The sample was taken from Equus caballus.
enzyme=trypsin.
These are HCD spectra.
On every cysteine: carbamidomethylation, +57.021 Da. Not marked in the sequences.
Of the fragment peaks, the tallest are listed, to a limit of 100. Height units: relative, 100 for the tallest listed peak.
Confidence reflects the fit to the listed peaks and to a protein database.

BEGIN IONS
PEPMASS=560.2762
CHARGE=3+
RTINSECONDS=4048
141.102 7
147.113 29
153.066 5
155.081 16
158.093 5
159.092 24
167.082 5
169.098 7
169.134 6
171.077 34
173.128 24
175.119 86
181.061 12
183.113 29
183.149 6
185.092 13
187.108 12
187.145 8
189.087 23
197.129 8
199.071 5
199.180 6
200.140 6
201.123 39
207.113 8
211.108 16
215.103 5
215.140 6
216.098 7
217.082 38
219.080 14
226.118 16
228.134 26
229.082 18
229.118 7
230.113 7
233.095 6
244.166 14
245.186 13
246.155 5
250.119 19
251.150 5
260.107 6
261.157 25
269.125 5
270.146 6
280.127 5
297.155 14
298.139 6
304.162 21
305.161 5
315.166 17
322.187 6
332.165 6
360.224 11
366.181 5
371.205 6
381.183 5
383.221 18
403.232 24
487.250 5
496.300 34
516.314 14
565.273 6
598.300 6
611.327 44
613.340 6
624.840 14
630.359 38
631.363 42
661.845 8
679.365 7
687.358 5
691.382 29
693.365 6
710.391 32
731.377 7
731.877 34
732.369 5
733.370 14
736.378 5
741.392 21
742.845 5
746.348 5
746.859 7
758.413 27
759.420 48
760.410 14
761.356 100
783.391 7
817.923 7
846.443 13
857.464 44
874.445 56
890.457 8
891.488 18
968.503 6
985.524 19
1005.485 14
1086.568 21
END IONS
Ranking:
- TDVNYTQFVDLHAR	very high
Theoretical neutral mass: 1677.8111 Da | Precursor error: -2.6 ppm | Bonds covered: 9 of 13 | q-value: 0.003 | Protein match: Glutathione peroxidase (GPX4, A0A9L0SC65) | Protein's organism: Equus caballus
Fragment ions: {"y1": 175.119, "y2": 246.155, "y4": 496.300, "y5": 611.327, "y6": 710.391, "y7": 857.464, "y8": 985.524, "y9": 1086.568, "y12++": 731.877, "b2": 217.082, "y1-NH3": 158.093, "y6-NH3": 693.365, "y8-NH3": 968.503, "b2-H2O": 199.071, "b3-H2O": 298.139, "a2": 189.087, "LHA internal": 322.187}